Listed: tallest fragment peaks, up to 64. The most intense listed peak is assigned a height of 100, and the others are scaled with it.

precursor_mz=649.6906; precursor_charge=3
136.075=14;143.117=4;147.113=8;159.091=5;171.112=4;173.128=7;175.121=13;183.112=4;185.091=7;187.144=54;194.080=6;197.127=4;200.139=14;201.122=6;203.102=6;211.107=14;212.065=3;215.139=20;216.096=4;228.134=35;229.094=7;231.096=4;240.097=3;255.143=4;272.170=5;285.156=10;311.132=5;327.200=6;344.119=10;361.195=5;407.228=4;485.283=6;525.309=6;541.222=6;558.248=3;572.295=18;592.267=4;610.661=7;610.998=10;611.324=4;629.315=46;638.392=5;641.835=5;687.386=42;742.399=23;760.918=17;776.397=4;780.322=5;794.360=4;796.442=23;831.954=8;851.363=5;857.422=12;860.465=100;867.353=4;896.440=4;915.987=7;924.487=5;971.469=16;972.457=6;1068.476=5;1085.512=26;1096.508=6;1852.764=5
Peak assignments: y1 = 175.12; y2 = 272.17; y5 = 525.31; y6 = 638.39; y13++ = 687.39; y14++ = 760.92; y15++ = 796.44; y16++ = 831.95; y17++ = 860.47; y18++ = 924.49; b2 = 228.13; b3 = 285.16; y2-NH3 = 255.14; y18-NH3++ = 915.99; b2-NH3 = 211.11; a2 = 200.14; internal-LG-CO = 143.12; internal-LG = 171.11; internal-PV = 197.13
Proposed sequence: VQGAAFPGRQPAELGPVPR
Confidence: 0.99
Molecular formula: C87H139N27O24
Theoretical neutral mass: 1946.0486 Da
Precursor error: +0.7 ppm
Intensity explained: 43%
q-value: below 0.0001
Protein match: PIDD1 alternative open reading frame protein (PIDD1, C0HMD6)
Species: Homo sapiens
Observed mass: 1946.050 Da
Another precursor seems to contribute: TLNNDLGPNWR/2 at m/z 650.33, with b2 = 215.14; y2 = 361.20; b5 = 558.25; y4 = 572.30; y5 = 629.32; y6 = 742.40; y7 = 857.42; y8 = 971.47; y9 = 1085.51

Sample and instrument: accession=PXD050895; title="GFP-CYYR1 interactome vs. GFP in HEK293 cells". The sample analysed here came from Homo sapiens. The study asks which proteins interact with the previously uncharacterised protein CYYR1. HEK293 cells were transfected with GFP-CYYR1 or GFP alone, and lysates were purified on GFP-Trap resin and compared by label-free quantitative proteomics, with five biological replicates per condition. Sample conditions: strain: HEK293; material: cell lysate; extract: GFP-Trap affinity pull-down. Proteolytic enzyme: trypsin. Measured on Q Exactive HF-X (HCD).